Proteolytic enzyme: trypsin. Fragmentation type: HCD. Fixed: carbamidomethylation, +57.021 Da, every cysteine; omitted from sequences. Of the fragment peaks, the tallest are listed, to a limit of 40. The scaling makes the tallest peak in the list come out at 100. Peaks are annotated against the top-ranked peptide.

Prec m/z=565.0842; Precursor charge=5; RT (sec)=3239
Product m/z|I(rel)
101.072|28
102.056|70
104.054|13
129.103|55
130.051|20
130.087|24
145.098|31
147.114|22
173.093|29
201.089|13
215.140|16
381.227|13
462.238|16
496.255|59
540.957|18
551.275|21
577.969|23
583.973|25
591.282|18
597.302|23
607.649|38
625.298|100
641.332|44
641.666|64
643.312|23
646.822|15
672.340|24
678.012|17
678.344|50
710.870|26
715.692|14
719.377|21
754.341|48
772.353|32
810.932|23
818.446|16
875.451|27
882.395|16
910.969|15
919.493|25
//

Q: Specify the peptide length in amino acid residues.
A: Peptide length = 23 residues.

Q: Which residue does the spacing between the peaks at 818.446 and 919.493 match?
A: Difference 101.047, in line with threonine (T) (residue mass 101.048).

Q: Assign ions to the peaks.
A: 101.072 Imm-Q, 102.056 a1, 104.054 Imm-M, 129.103 y1-H2O, 130.087 y1-NH3, 145.098 TA-CO internal, 147.114 y1, 173.093 TA internal, 201.089 AE internal, 215.140 a2, 381.227 b3-H2O, 462.238 y3, 496.255 b4-H2O, 540.957 y13+++, 583.973 y14+++, 591.282 y4, 607.649 y15+++, 625.298 b5-H2O, 641.332 y16+++, 641.666 y16+++ isotope, 643.312 b5, 646.822 y10++, 710.870 y11++, 719.377 y5, 754.341 b6-H2O, 772.353 b6, 810.932 y13++, 818.446 y6, 875.451 y14++, 882.395 b7-H2O, 910.969 y15++, 919.493 y7

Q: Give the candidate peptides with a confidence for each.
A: ELRDEEQTAESIKNQMTVKEWEK - 99%

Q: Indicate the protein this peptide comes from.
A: DNA replication licensing factor MCM6 (MCM6, Q14566), residues 314 to 336.